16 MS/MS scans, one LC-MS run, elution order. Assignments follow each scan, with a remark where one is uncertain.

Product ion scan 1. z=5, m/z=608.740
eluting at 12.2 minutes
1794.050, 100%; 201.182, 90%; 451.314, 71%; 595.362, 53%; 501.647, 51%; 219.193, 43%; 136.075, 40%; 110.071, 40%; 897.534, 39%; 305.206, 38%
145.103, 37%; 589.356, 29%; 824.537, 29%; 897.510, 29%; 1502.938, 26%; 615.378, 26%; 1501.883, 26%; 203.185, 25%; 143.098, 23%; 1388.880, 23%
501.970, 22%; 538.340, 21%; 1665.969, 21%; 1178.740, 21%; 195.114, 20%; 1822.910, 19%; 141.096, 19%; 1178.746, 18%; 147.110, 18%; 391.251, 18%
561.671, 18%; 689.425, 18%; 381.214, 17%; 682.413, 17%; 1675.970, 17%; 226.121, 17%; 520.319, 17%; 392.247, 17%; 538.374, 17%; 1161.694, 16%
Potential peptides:
* [iTRAQ8plex]-RLDGK[iTRAQ8plex]PLNYQPPPVSSSGSK[iTRAQ8plex] (99%)
Mods: an iTRAQ 8-plex tag on the N-terminus, an iTRAQ 8-plex tag on K5 and an iTRAQ 8-plex tag on K20
Formula: C114[13C]21H223N36[15N]3O39
Organism: Arachis hypogaea
Assignments:
451.314  y1
538.340  y2
595.362  y3
682.413  y4
689.425  b3
1178.746  b5
1388.880  b7
1502.938  b8
501.647  b8^3
1665.969  b9
1794.050  b10
897.534  b10^2
195.114  int(PP)
226.121  int(QP)
381.214  int(PPVS)
136.075  imm(Y)

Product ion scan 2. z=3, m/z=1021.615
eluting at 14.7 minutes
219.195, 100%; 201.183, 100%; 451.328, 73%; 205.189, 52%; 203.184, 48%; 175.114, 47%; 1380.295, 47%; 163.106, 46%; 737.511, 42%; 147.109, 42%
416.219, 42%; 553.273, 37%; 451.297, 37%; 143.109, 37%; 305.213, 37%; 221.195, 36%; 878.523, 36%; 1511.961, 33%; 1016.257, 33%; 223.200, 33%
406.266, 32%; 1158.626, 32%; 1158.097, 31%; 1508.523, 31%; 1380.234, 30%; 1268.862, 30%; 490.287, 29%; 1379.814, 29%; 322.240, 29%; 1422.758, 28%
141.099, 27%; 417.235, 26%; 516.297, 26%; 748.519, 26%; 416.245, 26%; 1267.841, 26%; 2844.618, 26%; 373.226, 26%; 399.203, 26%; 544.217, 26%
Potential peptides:
* [iTRAQ8plex]-K[iTRAQ8plex]K[iTRAQ8plex]VENEDLSDEDLALK[iTRAQ8plex] (90%)
Mods: an iTRAQ 8-plex tag on the N-terminus, an iTRAQ 8-plex tag on K1, an iTRAQ 8-plex tag on K2 and an iTRAQ 8-plex tag on K16
Formula: C106[13C]28H228N32[15N]4O43
Organism: Arachis hypogaea
Assignments:
748.519  y4
1422.758  y10
737.511  b1
1511.961  b5
878.523  b7^2
305.213  cleaved tag

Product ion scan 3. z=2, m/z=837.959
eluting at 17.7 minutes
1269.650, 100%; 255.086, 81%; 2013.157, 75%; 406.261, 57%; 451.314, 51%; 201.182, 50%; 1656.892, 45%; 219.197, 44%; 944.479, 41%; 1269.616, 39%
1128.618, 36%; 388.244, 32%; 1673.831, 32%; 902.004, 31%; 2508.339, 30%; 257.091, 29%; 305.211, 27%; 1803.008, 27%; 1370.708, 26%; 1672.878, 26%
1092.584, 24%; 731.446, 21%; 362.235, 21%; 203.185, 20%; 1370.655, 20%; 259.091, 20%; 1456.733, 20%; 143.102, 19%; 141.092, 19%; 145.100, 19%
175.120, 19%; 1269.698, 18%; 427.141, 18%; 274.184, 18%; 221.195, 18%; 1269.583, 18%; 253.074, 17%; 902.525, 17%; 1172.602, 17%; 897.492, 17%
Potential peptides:
* [iTRAQ8plex]-TPLDLANNEEVR (90%)
Mods: an iTRAQ 8-plex tag on the N-terminus
Formula: C64[13C]7H119N20[15N]O25
Assignments:
175.120  y1
274.184  y2
944.479  y8
1172.602  y10
1269.650  y11
406.261  b1
305.211  cleaved tag

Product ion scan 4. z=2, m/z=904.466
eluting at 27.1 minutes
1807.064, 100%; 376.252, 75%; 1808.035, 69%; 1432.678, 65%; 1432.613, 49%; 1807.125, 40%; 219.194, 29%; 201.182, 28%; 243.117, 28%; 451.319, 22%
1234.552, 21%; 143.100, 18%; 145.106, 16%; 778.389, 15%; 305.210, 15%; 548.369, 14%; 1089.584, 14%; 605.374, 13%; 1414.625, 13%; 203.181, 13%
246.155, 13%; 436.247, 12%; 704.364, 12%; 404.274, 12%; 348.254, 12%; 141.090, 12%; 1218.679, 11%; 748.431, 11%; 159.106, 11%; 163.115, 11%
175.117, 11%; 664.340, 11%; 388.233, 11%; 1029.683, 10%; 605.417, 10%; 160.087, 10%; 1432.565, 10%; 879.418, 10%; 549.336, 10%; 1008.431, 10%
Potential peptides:
* [iTRAQ8plex]-APTPEEMMELEAR (99%)
Mods: an iTRAQ 8-plex tag on the N-terminus
Formula: C69[13C]7H126N19[15N]O26S2
Assignments:
175.117  y1
246.155  y2
879.418  y7
1008.431  y8
1234.552  y10
376.252  b1
1414.625  y12-H2O
348.254  a1

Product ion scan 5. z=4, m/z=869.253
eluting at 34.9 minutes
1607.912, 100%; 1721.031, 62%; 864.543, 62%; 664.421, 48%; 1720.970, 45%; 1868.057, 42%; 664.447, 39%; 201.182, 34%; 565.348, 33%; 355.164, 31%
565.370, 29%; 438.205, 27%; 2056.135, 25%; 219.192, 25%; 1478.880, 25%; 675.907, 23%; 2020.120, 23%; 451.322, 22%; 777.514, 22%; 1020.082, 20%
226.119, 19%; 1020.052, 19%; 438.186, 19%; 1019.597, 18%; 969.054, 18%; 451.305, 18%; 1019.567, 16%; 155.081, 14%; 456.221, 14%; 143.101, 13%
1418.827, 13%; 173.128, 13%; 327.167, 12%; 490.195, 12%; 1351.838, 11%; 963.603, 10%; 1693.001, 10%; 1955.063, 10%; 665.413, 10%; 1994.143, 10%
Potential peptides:
* [iTRAQ8plex]-K[iTRAQ8plex]GLLQSDQELFSTPGAETVSIVNK[iTRAQ8plex] (99%)
Mods: an iTRAQ 8-plex tag on the N-terminus, an iTRAQ 8-plex tag on K1 and an iTRAQ 8-plex tag on K24
Formula: C133[13C]21H257N38[15N]3O48
Assignments:
451.322  y1
565.370  y2
664.421  y3
777.514  y4
864.543  y5
963.603  y6
1418.827  y11
675.907  b7^2
1478.880  b8
1607.912  b9
1721.031  b10
1868.057  b11
2056.135  b13
969.054  b12-H2O^2
1019.567  b13-H2O^2
1020.052  b13-NH3^2
1693.001  a10
155.081  int(PG)
226.119  int(PGA)
327.167  int(TPGA)

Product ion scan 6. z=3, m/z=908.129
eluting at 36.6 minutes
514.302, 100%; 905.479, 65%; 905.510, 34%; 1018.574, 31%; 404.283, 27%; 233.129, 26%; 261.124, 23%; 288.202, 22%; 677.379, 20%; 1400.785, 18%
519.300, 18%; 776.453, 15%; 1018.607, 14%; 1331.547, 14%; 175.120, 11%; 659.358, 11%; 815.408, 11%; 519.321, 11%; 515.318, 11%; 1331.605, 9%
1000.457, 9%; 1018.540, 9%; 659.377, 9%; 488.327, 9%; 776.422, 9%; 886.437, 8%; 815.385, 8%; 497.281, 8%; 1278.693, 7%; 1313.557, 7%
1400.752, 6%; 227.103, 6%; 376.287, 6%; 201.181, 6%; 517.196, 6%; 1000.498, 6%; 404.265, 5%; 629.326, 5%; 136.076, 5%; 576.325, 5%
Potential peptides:
* [iTRAQ8plex]-VDGTVEIPYISDENAGEDPELR (99%)
Mods: an iTRAQ 8-plex tag on the N-terminus
Formula: C110[13C]7H184N29[15N]O44
Organism: Arachis hypogaea
Assignments:
175.120  y1
288.202  y2
514.302  y4
629.326  y5
815.385  y7
886.437  y8
1000.457  y9
1331.547  y12
404.283  b1
519.300  b2
576.325  b3
677.379  b4
776.453  b5
905.479  b6
1018.574  b7
1278.693  b9
497.281  y4-NH3
1313.557  y12-H2O
659.358  b4-H2O
376.287  a1
227.103  int(PE)
233.129  int(PY-CO)
261.124  int(PY)
136.076  imm(Y)

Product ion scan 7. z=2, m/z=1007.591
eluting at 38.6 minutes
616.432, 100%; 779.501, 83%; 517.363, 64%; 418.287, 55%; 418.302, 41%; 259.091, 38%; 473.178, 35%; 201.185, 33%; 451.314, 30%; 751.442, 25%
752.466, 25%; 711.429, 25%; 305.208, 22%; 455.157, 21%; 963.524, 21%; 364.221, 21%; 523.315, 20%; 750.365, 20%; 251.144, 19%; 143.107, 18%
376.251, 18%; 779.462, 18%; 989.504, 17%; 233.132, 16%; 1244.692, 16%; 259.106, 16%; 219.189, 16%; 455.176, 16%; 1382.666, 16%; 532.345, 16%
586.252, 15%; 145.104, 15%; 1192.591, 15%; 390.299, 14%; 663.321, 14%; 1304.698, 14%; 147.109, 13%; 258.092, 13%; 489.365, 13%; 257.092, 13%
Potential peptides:
* [iTRAQ8plex]-ESDTLIVSLPGFK[iTRAQ8plex] (70%)
Assignments:
451.314  y1
752.466  y4
963.524  b6
1244.692  b9-H2O

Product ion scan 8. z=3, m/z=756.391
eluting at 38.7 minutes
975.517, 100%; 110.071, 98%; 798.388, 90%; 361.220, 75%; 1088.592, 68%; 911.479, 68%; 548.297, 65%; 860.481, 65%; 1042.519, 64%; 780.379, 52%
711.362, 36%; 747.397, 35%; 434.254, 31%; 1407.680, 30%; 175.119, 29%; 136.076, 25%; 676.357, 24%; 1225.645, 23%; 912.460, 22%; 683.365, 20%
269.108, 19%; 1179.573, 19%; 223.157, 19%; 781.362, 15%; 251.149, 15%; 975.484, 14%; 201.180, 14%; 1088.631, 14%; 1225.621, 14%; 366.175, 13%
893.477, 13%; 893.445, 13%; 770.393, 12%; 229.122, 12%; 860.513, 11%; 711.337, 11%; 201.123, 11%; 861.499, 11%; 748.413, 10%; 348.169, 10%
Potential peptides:
* [iTRAQ8plex]-ENYSIMHLDLASLDSVR (99%)
Mods: an iTRAQ 8-plex tag on the N-terminus
Formula: C91[13C]7H159N26[15N]O32S
Assignments:
175.119  y1
361.220  y3
676.357  y6
747.397  y7
860.481  y8
975.517  y9
1088.592  y10
1225.645  y11
434.254  b1
548.297  b2
711.362  b3
798.388  b4
911.479  b5
1042.519  b6
1179.573  b7
1407.680  b9
770.393  y14-NH3^2
780.379  b4-H2O
781.362  b4-NH3
893.477  b5-H2O
683.365  a3
201.123  int(SI)
223.157  int(HL-CO)
251.149  int(HL)
269.108  int(MH)
366.175  int(HLD)
110.071  imm(H)
136.076  imm(Y)

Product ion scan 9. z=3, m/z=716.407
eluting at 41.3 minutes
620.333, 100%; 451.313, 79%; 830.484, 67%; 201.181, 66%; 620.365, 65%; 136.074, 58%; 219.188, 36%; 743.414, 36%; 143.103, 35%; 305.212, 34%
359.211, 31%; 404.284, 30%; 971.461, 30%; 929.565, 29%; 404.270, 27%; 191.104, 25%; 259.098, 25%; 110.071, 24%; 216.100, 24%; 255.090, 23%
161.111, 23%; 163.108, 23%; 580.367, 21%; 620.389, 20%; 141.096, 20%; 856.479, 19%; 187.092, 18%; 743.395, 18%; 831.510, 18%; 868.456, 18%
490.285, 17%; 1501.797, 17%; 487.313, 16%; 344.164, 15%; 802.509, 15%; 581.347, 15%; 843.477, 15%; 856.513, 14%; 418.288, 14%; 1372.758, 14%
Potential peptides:
* [iTRAQ8plex]-VTDPLVSQFLYEK[iTRAQ8plex] (99%)
Mods: an iTRAQ 8-plex tag on the N-terminus and an iTRAQ 8-plex tag on K13
Formula: C86[13C]14H159N21[15N]2O28
Assignments:
451.313  y1
580.367  y2
743.414  y3
856.513  y4
404.284  b1
620.365  b3
830.484  b5
929.565  b6
487.313  b2-H2O
136.074  imm(Y)
305.212  cleaved tag

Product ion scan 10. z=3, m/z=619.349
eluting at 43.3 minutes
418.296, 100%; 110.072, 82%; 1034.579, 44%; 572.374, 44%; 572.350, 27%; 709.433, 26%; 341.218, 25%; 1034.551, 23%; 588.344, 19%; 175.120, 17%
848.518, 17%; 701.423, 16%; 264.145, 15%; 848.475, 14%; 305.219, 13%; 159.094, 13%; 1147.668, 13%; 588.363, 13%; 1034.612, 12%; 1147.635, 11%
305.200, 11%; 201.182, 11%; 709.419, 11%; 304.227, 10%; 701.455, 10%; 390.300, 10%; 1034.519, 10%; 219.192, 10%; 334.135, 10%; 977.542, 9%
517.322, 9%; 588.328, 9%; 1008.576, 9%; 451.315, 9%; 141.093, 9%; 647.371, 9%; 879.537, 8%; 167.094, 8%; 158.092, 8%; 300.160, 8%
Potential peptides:
* [iTRAQ8plex]-LPGHLGEFLALTGAR (99%)
Mods: an iTRAQ 8-plex tag on the N-terminus
Formula: C78[13C]7H138N23[15N]O22
Assignments:
175.120  y1
588.344  y6
701.423  y7
977.542  y9
1034.551  y10
1147.635  y11
418.296  b1
572.374  b3
709.433  b4
879.537  b6
1008.576  b7
158.092  y1-NH3
390.300  a1
110.072  imm(H)

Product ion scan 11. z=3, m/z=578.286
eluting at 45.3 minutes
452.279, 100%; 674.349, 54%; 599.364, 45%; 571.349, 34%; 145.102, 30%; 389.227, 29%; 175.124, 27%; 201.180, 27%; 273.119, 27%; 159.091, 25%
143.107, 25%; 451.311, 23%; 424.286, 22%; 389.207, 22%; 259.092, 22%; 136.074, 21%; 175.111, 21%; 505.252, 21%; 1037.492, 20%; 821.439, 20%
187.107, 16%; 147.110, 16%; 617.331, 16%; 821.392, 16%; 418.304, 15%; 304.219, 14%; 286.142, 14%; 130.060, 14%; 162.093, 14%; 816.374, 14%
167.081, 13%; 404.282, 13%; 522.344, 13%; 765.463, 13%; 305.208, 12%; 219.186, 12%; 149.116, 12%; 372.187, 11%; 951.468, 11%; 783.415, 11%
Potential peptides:
* [iTRAQ8plex]-FFPSEFGLDVDR (90%)
Mods: an iTRAQ 8-plex tag on the N-terminus
Formula: C74[13C]7H117N18[15N]O23
Assignments:
617.331  y5
674.349  y6
1037.492  y9
452.279  b1
273.119  y2-NH3
372.187  y3-NH3
424.286  a1
571.349  a2
286.142  int(GLD)

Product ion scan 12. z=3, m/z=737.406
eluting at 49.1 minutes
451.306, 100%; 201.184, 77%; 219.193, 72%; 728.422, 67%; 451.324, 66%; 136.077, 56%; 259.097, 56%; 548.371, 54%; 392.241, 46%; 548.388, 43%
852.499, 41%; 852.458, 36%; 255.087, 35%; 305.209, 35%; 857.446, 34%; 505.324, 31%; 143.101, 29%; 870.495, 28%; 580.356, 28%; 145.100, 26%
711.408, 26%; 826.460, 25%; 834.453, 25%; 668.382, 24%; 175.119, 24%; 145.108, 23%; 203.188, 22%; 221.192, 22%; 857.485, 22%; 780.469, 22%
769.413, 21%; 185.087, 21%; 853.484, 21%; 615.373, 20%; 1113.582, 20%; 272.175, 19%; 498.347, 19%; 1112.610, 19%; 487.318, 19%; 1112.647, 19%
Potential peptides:
* [iTRAQ8plex]-SIYTTLEQLENYK[iTRAQ8plex] (99%)
Mods: an iTRAQ 8-plex tag on the N-terminus and an iTRAQ 8-plex tag on K13
Formula: C86[13C]14H160N22[15N]2O31
Assignments:
451.324  y1
728.422  y3
392.241  b1
505.324  b2
668.382  b3
870.495  b5
1112.610  b7
711.408  y3-NH3
487.318  b2-H2O
136.077  imm(Y)
305.209  cleaved tag

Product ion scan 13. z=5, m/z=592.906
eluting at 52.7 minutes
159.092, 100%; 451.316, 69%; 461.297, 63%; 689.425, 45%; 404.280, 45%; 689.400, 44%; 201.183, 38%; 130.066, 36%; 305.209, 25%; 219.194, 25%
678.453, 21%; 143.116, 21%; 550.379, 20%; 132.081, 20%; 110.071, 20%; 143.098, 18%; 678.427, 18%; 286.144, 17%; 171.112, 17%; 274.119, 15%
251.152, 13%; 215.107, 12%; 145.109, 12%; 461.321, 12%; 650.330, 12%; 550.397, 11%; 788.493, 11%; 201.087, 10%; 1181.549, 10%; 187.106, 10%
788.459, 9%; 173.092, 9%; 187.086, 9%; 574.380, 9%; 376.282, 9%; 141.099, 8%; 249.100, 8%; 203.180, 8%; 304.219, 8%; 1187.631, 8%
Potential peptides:
* [iTRAQ8plex]-VGLDVAEAQHLMDGLDWQGAVK[iTRAQ8plex] (90%)
Mods: an iTRAQ 8-plex tag on the N-terminus and an iTRAQ 8-plex tag on K22
Formula: C117[13C]14H210N34[15N]2O39S
Organism: Arachis hypogaea
Assignments:
451.316  y1
550.379  y2
678.453  y4
404.280  b1
461.297  b2
574.380  b3
689.425  b4
788.493  b5
376.282  a1
143.116  int(GL-CO)
171.112  int(GL)
173.092  int(AE-CO)
201.087  int(AE)
251.152  int(HL)
110.071  imm(H)
159.092  imm(W)
305.209  cleaved tag

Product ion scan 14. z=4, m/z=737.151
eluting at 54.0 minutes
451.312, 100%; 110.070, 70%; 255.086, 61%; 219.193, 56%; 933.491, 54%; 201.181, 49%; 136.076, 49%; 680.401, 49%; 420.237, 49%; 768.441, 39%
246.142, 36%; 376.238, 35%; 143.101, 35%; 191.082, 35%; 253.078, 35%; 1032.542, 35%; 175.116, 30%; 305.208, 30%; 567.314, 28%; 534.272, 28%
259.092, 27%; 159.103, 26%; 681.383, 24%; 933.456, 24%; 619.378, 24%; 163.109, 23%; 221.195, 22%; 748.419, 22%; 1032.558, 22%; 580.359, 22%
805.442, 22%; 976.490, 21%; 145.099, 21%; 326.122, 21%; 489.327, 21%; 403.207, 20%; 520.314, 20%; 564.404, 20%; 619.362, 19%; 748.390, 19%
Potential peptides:
* [iTRAQ8plex]-AGSVEGQVVEMGLTTTSLLSTEK[iTRAQ8plex] (90%)
Mods: an iTRAQ 8-plex tag on the N-terminus and an iTRAQ 8-plex tag on K23
Formula: C112[13C]14H217N31[15N]2O44S
Assignments:
451.312  y1
580.359  y2
768.441  y4
619.378  b4
748.419  b5
805.442  b6
933.491  b7
1032.558  b8

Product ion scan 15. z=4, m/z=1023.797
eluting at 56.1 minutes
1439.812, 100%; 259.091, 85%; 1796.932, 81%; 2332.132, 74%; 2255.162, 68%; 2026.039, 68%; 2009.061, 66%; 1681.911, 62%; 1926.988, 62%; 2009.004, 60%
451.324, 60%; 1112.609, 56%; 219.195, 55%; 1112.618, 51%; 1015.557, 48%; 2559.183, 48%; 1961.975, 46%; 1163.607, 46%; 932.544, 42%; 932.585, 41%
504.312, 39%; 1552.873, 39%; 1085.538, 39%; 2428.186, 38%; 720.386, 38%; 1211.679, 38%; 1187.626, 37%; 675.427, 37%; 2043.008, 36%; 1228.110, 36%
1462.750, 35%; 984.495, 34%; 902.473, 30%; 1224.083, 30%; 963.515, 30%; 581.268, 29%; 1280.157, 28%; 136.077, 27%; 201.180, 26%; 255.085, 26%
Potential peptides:
* [iTRAQ8plex]-QAFFGETQAEGGFDANVVATANILESSTPVIDGK[iTRAQ8plex] (60%)
Assignments:
451.324  y1
932.585  y6
504.312  b2
984.495  b6
1085.538  b7

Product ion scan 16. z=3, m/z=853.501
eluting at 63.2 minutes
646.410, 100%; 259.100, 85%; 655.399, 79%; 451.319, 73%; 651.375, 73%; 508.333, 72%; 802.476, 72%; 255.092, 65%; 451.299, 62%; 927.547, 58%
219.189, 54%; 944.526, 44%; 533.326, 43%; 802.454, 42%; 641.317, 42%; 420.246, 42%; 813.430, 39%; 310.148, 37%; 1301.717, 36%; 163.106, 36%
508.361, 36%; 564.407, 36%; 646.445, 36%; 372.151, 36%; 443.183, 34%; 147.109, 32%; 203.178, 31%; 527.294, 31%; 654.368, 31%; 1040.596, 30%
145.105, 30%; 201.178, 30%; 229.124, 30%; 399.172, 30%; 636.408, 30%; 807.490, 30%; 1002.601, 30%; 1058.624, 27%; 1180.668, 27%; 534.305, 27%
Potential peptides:
* [iTRAQ8plex]-DILPTTINEIAASIFFGK[iTRAQ8plex] (99%)
Mods: an iTRAQ 8-plex tag on the N-terminus and an iTRAQ 8-plex tag on K18
Formula: C105[13C]14H192N26[15N]2O33
Assignments:
451.319  y1
508.333  y2
655.399  y3
802.476  y4
1002.601  y6
420.246  b1
533.326  b2
646.410  b3
1058.624  b7
1301.717  b9
927.547  b6-H2O

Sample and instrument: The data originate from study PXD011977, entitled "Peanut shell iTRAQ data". The sample was sourced from Arachis hypogaea. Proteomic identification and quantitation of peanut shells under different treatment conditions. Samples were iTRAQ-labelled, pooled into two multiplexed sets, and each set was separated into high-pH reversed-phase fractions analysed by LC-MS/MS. Conditions of this sample: run type: fraction series; material: shell; extract: high-pH reversed-phase peptide fraction; itraq channels: mixed treatment conditions. The peptides result from digestion with trypsin. Instrument = TripleTOF 5600.